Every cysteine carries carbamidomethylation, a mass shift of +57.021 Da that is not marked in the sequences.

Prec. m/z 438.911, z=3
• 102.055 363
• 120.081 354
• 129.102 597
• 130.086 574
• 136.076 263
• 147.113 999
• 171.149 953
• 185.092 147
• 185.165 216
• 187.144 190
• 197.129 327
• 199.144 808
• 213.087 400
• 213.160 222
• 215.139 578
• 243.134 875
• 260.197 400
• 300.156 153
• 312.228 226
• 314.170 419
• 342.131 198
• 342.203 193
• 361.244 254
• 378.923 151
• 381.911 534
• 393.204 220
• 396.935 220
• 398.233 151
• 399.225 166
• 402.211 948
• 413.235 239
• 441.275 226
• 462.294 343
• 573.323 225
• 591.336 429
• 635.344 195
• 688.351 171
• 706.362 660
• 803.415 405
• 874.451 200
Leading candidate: VVLEAPDETTLK
Estimated probability: 0.99
Modified residues: none
Chemical formula: C58H99N13O21
Monoisotopic mass: 1313.7078 Da
Intensity explained: 84%
Cleavages seen: 10 of 11
From protein: Putative peptidyl-tRNA hydrolase PTRHD1 (PTRHD1, Q6GMV3)
Species: Homo sapiens
Measured neutral mass: 1313.711 Da
Residues whose order the peaks leave open: none
Annotated peaks: 147.113 (y1) | 260.197 (y2) | 361.244 (y3) | 462.294 (y4) | 591.336 (y5) | 706.362 (y6) | 803.415 (y7) | 402.211 (y7++) | 874.451 (y8) | 199.144 (b2) | 312.228 (b3) | 441.275 (b4) | 129.102 (y1-H2O) | 130.086 (y1-NH3) | 573.323 (y5-H2O) | 688.351 (y6-H2O) | 393.204 (y7-H2O++) | 171.149 (a2) | 185.092 (int PD-CO) | 185.165 (int VL-CO) | 187.144 (int TL-CO) | 197.129 (int TL-H2O) | 213.087 (int PD) | 213.160 (int VL) | 215.139 (int TL) | 243.134 (int LE) | 314.170 (int LEA) | 342.131 (int PDE) | 342.203 (int VLE) | 102.055 (immonium E)

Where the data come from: The sample was taken from Homo sapiens. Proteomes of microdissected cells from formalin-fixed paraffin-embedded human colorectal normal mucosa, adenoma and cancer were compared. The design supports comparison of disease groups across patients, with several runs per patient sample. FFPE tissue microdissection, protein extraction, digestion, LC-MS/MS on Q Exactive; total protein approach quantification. The sample: material: colorectal tissue, microdissected cells (FFPE); clinical group: adenoma. The protein sample was treated with trypsin for digestion. For these spectra the fragmentation method was HCD.